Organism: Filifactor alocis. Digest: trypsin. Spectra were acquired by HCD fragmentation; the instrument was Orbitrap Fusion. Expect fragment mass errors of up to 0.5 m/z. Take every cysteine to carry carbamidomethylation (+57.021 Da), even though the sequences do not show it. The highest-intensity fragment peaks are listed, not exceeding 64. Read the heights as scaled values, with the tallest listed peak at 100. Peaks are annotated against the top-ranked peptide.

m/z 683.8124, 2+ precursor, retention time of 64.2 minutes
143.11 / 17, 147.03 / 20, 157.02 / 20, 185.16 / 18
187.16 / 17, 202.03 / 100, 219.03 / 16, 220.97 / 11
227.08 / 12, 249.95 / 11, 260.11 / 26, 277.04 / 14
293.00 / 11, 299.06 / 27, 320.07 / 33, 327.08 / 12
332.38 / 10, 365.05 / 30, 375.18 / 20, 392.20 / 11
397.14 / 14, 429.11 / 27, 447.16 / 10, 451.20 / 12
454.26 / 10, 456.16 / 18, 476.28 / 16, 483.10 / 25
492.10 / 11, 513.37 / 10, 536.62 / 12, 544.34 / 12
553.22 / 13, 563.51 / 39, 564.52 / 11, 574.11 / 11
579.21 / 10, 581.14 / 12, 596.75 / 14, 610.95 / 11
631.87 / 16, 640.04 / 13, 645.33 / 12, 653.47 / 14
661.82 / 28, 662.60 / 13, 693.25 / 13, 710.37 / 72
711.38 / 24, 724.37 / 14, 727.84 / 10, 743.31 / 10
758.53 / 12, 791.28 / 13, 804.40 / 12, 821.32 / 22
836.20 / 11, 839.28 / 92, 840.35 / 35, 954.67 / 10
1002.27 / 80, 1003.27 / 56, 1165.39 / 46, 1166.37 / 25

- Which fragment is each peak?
  147.03 -> y1+, 202.03 -> b2+, 260.11 -> y2+, 365.05 -> b3+, 375.18 -> y3+, 476.28 -> y4+, 693.25 -> y6-NH3+, 710.37 -> y6+, 711.38 -> y6+ M+1, 821.32 -> y7-H2O+, 839.28 -> y7+, 840.35 -> y7+ M+1, 1002.27 -> y8+, 1003.27 -> y8+ M+1, 1165.39 -> y9+, 1166.37 -> y9+ M+1

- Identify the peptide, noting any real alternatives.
  SNYYEFSTDLK, probability 99%

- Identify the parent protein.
  Lipoprotein (HMPREF0389_00972, D6GQJ7), residues 52 to 62.

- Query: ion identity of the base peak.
  m/z 202.03 corresponds to b2+, i.e. the first 2 residues (SN), charge 1+.

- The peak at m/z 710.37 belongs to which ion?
  m/z 710.37 is due to y6+, that is, the last 6 residues (FSTDLK), charge 1+.

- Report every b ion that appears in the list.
  b2 and b3.